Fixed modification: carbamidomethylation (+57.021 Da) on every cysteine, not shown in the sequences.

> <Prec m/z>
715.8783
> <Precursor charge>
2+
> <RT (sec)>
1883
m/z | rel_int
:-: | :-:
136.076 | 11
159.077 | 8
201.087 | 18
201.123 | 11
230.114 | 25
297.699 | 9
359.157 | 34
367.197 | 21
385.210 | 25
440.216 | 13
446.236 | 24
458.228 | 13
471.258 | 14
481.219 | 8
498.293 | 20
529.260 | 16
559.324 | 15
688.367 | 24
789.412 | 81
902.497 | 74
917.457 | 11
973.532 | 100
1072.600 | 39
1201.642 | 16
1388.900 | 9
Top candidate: SAAEVALTQ(deam)LNAGGK (prob. 0.99)
Precursor error: +0.5 ppm
Explained intensity: 78%
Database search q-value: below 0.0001
Residues the ladder does not order: S1-A2, N11-K15
Fragment annotation: 159.077 = b2; 201.087 = AE internal; 230.114 = b3; 359.157 = b4; 440.216 = b5-18; 446.236 = y5; 458.228 = b5; 529.260 = b6; 559.324 = y6; 688.367 = y7; 789.412 = y8; 902.497 = y9; 973.532 = y10; 1072.600 = y11; 1201.642 = y12

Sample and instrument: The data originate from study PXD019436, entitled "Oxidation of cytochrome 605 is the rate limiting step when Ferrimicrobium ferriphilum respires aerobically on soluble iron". Source organism: Ferrimicrobium acidiphilum DSM 19497. The sample: strain: DSM 19497; material: cells. The protease here was trypsin. The instrument in this experiment was Orbitrap Fusion; ions were fragmented by HCD.